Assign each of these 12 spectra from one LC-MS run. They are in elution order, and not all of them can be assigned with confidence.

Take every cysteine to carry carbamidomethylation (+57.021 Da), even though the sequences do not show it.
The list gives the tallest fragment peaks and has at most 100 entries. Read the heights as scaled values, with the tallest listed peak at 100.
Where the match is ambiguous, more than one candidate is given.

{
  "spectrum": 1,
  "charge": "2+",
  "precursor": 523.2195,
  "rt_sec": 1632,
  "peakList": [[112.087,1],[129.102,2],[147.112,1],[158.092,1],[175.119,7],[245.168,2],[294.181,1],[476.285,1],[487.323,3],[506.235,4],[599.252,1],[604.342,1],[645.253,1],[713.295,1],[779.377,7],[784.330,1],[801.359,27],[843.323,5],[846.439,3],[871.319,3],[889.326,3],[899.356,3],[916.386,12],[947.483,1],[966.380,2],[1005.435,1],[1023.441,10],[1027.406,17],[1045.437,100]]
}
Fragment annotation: 1045.437: precursor; 916.386: y8; 175.119: y1; 779.377: y7; 843.323: a8; 506.235: y4-NH3; 871.319: b8; 899.356: y8-NH3; 158.092: y1-NH3; 112.087: imm(R-NH3)
Rank 1: EDAANNYAR + a sodium ion in place of a proton (+21.982 Da) (site open)
Reliability: 0.40
Runners-up: other (prob. 0.60)

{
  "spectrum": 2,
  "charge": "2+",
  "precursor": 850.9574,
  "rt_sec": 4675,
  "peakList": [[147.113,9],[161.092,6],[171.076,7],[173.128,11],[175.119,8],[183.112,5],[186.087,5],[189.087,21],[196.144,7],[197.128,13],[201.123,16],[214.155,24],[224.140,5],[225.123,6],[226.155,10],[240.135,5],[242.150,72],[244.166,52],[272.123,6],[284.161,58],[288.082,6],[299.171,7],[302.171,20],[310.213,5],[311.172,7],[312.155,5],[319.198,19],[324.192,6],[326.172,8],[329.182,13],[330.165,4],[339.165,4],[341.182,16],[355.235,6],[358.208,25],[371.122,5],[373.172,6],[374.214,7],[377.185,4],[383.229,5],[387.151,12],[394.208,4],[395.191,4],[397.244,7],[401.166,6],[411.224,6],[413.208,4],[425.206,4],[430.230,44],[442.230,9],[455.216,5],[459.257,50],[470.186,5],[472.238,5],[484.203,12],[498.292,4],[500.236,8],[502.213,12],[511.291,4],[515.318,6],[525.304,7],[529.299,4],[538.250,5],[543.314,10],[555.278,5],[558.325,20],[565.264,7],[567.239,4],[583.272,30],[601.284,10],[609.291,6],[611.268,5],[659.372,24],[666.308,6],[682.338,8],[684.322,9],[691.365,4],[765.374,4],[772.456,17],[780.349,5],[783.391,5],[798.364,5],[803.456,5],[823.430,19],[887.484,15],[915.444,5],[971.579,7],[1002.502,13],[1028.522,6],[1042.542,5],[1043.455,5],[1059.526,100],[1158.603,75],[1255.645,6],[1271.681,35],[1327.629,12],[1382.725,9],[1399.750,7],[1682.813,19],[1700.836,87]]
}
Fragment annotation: 1059.526: y10; 1158.603: y11; 284.161: internal TVT-H2O; 244.166: y2; 459.257: y4; 358.208: y3; 659.372: y6; 302.171: internal TVT; 558.325: y5; 772.456: y7; 341.182: y3-NH3; 887.484: y8; 1002.502: y9; 387.151: internal VGDD; 543.314: b5; 226.155: y2-H2O; 442.230: y4-NH3; 147.113: y1; 525.304: b5-H2O; 515.318: a5; 401.166: internal GDDL; 272.123: internal VGD; 288.082: internal GDD; 1042.542: b10; 312.155: internal DLT-H2O; 330.165: internal DLT
Rank 1: TTIQVVGDDLTVTNPK
Reliability: 0.99

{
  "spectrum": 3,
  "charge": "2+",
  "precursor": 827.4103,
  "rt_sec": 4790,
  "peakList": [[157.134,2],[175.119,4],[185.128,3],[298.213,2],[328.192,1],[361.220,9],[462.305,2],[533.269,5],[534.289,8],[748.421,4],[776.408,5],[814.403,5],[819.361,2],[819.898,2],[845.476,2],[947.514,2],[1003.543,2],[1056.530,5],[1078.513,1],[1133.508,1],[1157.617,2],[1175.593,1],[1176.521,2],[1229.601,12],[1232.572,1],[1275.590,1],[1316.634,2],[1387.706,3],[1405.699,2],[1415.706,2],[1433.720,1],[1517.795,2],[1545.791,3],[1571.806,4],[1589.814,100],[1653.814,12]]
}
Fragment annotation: 1653.814: precursor; 1229.601: b12-CH4SO; 361.220: y3; 534.289: b5; 814.403: y8-CH4SO; 1056.530: y10-CH4SO; 175.119: y1; 185.128: b2; 1316.634: b13-CH4SO; 157.134: a2; 1405.699: y13-CH4SO; 298.213: b3; 1415.706: b14-CH4SO; 1275.590: b12-H2O
Rank 1: AILVDLEPGTM(+15.99)DSVR with a sodium ion in place of a proton (+21.982 Da); the site is not settled
Reliability: 0.40
Runners-up: other (prob. 0.60)

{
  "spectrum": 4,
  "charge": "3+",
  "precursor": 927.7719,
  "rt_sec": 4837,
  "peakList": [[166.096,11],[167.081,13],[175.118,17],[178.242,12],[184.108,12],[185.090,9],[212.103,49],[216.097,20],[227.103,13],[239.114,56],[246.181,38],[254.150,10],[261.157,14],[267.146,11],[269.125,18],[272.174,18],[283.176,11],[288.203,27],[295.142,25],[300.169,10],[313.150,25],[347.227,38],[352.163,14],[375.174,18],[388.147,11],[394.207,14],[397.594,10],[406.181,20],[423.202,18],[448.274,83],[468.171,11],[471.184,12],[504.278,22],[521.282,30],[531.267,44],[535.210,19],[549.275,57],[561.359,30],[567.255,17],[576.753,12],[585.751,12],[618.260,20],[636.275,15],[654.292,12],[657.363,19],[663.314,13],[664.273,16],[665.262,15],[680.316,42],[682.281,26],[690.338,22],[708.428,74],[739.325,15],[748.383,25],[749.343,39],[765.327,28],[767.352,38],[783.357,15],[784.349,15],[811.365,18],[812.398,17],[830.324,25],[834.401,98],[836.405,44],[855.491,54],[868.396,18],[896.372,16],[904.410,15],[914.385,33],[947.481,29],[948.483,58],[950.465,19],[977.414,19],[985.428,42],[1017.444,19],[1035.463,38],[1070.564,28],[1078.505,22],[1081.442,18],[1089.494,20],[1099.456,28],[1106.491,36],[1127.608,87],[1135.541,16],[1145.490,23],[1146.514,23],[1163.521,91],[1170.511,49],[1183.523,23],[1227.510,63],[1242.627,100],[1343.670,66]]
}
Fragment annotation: 1242.627: y11; 1163.521: b13-CH4SO; 1127.608: y10; 448.274: y4; 708.428: y6; 1343.670: y12; 1227.510: b13; 549.275: b6; 239.114: b2; 855.491: y7; 212.103: internal PN; 1170.511: b12; 531.267: b6-H2O; 985.428: b10; 680.316: b7; 749.343: b8-H2O; 246.181: y2; 767.352: b8; 1035.463: b11-CH4SO; 347.227: y3; 914.385: b9; 521.282: a6; 561.359: y5; 1099.456: b11; 313.150: internal PNT; 295.142: internal FF; 216.097: internal NT; 272.174: y5-H2O 2+; 423.202: internal QFF; 375.174: b4-H2O; 1081.442: b11-H2O; 269.125: internal GPN; 896.372: b9-H2O; 261.157: internal FI; 585.751: b12 2+; 184.108: internal PN-CO; 576.753: b12-H2O 2+; 267.146: internal FF-CO; 388.147: internal NTN(+0.98)G; 254.150: internal PGV
Rank 1: HTGPGVMSM(+15.99)ANAGPNTN(+0.98)GSQFFITTVK
Reliability: 0.90

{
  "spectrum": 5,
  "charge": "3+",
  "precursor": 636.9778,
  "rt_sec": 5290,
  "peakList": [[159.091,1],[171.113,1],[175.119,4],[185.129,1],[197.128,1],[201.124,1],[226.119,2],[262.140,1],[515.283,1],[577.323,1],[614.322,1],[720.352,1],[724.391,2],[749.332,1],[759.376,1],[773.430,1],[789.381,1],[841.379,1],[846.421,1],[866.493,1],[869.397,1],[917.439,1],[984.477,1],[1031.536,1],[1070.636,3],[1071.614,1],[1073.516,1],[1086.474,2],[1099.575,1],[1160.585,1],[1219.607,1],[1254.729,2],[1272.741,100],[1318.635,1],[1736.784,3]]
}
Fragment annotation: 724.391: y6; 1086.474: b11; 841.379: b8; 262.140: y2; 577.323: y5; 846.421: y15-H2O 2+; 1318.635: y12
Rank 1: AGAEYVVESTGVFTTIDK with a sodium ion in place of a proton (+21.982 Da); the site is not settled
Reliability: 0.40
Runners-up: other (prob. 0.60)

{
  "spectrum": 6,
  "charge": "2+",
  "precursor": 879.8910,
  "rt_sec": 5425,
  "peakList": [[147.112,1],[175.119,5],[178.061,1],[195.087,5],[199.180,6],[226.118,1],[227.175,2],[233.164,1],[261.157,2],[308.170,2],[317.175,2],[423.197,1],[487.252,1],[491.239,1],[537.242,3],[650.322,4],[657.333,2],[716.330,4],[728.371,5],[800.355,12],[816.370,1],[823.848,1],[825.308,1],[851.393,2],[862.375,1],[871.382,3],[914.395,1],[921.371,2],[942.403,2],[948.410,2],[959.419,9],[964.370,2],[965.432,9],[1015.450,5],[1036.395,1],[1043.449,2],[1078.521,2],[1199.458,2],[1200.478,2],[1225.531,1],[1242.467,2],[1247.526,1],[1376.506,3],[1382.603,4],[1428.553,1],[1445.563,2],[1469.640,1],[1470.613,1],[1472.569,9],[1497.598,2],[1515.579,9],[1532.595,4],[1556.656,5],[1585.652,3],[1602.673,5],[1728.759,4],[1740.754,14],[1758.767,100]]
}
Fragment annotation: 1758.767: precursor; 800.355: b6; 1515.579: y12-NH3; 959.419: y8; 199.180: a2; 175.119: y1; 1015.450: a8; 1532.595: y12; 716.330: y6; 871.382: precursor-NH3 2+; 227.175: b2; 1242.467: y10-NH3; 942.403: y8-NH3; 1043.449: b8; 1445.563: y11; 1428.553: y11-NH3; 914.395: b7; 1247.526: b10; 423.197: y7 2+
Rank 1: LISWYDNEFGYSSR and a sodium ion in place of a proton (+21.982 Da), position not fixed by the fragments
Reliability: 0.90

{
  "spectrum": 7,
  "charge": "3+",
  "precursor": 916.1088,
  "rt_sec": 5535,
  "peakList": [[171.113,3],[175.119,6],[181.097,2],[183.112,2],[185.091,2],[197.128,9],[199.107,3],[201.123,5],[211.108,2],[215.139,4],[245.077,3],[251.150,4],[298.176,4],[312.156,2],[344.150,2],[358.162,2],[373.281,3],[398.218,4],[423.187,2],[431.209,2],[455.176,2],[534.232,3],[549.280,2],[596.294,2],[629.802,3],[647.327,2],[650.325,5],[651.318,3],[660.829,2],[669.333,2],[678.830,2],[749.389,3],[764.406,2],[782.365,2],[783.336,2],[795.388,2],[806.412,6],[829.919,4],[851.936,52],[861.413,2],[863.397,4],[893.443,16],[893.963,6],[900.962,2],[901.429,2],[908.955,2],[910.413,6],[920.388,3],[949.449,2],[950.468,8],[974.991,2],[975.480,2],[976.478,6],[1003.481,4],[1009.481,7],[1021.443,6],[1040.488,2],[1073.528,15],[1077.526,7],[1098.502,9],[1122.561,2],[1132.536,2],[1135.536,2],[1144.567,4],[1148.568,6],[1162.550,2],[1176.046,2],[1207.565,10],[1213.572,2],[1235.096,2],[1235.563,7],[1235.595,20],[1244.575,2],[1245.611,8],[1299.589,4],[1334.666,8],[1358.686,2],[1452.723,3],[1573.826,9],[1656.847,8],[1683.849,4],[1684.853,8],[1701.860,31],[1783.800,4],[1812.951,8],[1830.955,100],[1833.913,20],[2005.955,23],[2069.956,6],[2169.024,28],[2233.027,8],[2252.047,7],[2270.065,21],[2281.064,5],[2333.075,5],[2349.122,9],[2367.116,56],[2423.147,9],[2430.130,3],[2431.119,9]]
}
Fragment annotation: 2367.116: y22-CH4SO; 2169.024: y20-CH4SO; 2005.955: y19-CH4SO; 2270.065: y21-CH4SO; 1235.595: y12-CH4SO; 893.443: y8; 1207.565: y22-NH3 2+; 197.128: b2-H2O; 2431.119: y22; 1098.502: b10; 2233.027: y20; 1334.666: y13-CH4SO; 1235.563: b11; 1077.526: y10-CH4SO; 2069.956: y19; 976.478: y9-CH4SO; 806.412: y7; 1148.568: y11-CH4SO; 910.413: precursor-NH3 3+; 175.119: y1; 2281.064: b22-H2O; 650.325: y5; 298.176: b3-H2O; 1299.589: y12; 215.139: b2; 749.389: y6; 549.280: y4; 1040.488: y9; 431.209: y3-NH3
Rank 1: LTTPTYGDLNHLVSATM(+15.99)SGVTTCLR with a sodium ion in place of a proton (+21.982 Da) (unlocalised)
Reliability: 0.90

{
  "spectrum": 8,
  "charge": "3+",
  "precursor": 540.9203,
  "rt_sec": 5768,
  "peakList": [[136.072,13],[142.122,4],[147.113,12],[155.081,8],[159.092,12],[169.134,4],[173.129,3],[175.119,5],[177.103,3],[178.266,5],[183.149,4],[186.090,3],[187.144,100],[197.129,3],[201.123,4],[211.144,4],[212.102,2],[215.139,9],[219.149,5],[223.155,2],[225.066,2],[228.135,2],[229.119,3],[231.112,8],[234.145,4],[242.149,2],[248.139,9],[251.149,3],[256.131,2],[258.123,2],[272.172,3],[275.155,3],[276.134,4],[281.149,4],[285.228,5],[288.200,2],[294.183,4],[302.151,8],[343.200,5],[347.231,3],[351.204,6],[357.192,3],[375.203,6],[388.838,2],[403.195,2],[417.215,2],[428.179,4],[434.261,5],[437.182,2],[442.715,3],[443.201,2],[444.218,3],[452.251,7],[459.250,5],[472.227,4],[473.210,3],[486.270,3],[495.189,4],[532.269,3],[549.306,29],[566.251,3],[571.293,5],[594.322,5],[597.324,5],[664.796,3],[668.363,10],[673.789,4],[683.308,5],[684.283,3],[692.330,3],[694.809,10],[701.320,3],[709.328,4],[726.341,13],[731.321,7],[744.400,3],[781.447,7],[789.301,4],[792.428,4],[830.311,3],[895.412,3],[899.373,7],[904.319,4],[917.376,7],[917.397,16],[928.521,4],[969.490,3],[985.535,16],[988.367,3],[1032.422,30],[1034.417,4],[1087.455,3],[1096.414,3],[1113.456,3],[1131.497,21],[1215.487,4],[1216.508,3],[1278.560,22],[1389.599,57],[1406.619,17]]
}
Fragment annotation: 187.144: a2; 1389.599: y11-NH3; 1032.422: y8; 549.306: y5; 1278.560: y10; 1131.497: y9; 1406.619: y11; 726.341: b6; 147.113: y1; 159.092: imm(W); 694.809: y11-H2O 2+; 248.139: internal QF-CO; 215.139: b2; 452.251: y4; 351.204: y3; 375.203: internal QFV; 343.200: b3; 294.183: y2; 276.134: internal QF; 709.328: y6; 566.251: y9 2+; 895.412: y7; 275.155: y5 2+; 197.129: b2-H2O; 242.149: internal IQ; 403.195: internal PTGF; 256.131: internal PTG
Rank 1: TIQFVDWCPTGFK and a sodium ion in place of a proton (+21.982 Da), position not fixed by the fragments
Reliability: 0.90

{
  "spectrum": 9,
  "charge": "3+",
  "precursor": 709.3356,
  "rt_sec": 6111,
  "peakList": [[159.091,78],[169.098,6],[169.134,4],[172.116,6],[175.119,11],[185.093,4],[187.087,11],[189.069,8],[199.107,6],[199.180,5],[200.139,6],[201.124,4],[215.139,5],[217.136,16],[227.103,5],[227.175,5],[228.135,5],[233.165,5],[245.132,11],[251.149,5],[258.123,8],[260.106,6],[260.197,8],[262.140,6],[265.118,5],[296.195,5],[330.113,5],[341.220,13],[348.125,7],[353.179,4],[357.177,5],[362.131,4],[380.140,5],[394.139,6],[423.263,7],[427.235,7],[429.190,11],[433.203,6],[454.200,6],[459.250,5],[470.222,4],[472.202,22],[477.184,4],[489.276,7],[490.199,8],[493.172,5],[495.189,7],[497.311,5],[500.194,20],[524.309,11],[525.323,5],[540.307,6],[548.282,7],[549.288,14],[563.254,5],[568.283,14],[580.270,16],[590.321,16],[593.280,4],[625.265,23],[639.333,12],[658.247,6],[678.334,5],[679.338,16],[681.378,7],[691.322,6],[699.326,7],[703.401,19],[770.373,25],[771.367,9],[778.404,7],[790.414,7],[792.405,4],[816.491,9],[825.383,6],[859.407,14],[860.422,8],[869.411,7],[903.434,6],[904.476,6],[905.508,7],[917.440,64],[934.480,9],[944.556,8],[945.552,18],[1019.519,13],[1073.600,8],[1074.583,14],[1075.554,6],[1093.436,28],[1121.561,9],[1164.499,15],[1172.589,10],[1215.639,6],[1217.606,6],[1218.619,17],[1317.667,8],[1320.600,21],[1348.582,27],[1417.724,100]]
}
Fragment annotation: 1093.436: b10; 1348.582: b13; 580.270: y5; 679.338: y6; 189.069: b2; 699.326: y13 2+; 778.404: y7; 433.203: y4; 260.106: b3; 262.140: y2
Rank 1: GMALNLEPDNVGVVVFGNDK + a calcium ion in place of two protons (+37.947 Da) (site open)
Reliability: 0.40
Runners-up: other (prob. 0.60)

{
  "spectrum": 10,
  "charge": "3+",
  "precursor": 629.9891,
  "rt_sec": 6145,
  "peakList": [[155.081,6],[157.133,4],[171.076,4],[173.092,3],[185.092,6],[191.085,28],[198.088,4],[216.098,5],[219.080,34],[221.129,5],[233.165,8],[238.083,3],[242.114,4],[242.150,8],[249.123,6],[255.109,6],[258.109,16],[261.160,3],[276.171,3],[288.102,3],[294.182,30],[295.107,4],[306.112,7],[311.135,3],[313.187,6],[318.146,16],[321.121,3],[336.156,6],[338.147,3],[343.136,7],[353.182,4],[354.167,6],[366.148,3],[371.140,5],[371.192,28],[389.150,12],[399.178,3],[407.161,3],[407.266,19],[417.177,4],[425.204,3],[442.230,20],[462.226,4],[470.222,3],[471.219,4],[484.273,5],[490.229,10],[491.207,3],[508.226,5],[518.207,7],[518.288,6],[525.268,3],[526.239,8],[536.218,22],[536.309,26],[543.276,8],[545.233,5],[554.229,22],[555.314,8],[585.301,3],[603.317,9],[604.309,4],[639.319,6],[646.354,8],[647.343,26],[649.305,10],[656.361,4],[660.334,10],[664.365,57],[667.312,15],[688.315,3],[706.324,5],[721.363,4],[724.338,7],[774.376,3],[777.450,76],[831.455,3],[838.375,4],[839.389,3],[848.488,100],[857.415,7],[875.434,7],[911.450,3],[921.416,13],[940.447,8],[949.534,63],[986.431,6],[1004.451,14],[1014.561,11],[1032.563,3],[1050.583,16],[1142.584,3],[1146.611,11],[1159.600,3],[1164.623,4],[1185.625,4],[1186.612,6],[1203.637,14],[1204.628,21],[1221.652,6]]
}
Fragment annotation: no assignments
Rank 1: no reliable match

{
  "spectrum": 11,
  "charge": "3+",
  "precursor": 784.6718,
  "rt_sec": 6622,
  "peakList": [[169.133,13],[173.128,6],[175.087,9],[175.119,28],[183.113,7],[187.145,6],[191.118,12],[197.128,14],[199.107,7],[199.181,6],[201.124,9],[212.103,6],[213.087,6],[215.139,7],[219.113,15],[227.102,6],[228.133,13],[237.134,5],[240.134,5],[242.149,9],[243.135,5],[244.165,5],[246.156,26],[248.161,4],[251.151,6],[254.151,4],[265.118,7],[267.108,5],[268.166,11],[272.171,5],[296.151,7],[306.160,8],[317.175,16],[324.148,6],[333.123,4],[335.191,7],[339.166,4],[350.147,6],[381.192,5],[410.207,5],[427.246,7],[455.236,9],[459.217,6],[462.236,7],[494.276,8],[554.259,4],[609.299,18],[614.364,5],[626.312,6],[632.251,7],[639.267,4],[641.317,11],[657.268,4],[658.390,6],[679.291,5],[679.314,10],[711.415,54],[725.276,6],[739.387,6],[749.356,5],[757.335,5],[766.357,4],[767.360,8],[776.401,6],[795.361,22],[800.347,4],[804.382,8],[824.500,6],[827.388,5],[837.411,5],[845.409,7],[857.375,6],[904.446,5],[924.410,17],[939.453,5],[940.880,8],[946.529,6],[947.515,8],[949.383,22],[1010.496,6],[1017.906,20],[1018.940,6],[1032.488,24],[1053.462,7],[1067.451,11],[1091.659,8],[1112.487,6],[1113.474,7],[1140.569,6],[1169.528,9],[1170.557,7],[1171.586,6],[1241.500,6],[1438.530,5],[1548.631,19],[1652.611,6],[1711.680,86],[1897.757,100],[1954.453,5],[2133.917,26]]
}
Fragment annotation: 1897.757: y16; 1711.680: y15; 175.119: y1; 246.156: y2; 2133.917: y18; 795.361: y7; 949.383: y16 2+; 1017.906: y17 2+; 1548.631: y14; 609.299: y5; 924.410: y8; 219.113: b2; 191.118: a2; 641.317: b5; 1067.451: y18 2+; 455.236: b4; 940.880: y16-NH3 2+; 804.382: b6; 296.151: y5-H2O 2+; 427.246: a4; 1053.462: y9; 462.236: y4; 725.276: y13 2+; 1241.500: y11; 350.147: internal WY; 237.134: internal VH
Rank 1: AFVHWYVGEGMEEGEFSEAR with a sodium ion in place of a proton (+21.982 Da) (unlocalised)
Reliability: 0.90

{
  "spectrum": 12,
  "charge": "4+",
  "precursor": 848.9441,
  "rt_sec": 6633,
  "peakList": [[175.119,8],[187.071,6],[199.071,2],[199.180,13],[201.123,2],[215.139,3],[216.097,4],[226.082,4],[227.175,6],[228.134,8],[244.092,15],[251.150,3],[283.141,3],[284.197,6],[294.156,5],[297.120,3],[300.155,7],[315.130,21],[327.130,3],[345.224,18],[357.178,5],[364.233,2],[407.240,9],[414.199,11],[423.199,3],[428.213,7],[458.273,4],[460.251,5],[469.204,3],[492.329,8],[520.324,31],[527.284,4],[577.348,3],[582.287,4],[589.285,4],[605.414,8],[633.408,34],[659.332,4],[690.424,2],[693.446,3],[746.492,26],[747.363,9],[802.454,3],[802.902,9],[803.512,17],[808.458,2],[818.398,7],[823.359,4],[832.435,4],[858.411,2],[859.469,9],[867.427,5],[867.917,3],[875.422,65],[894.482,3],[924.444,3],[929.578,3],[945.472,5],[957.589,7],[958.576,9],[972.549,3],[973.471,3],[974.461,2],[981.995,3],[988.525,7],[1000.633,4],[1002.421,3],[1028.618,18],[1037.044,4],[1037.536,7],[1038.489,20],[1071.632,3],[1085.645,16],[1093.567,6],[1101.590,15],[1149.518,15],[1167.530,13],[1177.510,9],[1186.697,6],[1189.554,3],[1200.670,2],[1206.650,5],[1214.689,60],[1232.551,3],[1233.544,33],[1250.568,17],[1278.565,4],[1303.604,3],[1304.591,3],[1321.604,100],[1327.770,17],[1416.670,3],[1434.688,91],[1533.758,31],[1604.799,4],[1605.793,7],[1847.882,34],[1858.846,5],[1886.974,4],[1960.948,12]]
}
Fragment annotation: no assignments
Rank 1: no confident match

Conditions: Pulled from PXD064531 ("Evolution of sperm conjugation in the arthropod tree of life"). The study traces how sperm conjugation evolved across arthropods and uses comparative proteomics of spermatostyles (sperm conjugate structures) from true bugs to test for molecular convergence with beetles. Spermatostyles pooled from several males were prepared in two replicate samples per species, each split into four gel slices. Conditions of this sample: organism: Cuerna striata; material: spermatostyles (pooled from several males); extract: SDS-PAGE gel slice, in-gel tryptic digest; fraction: gel slice 2. Proteins were proteolysed with trypsin. Acquired on Orbitrap Fusion Lumos.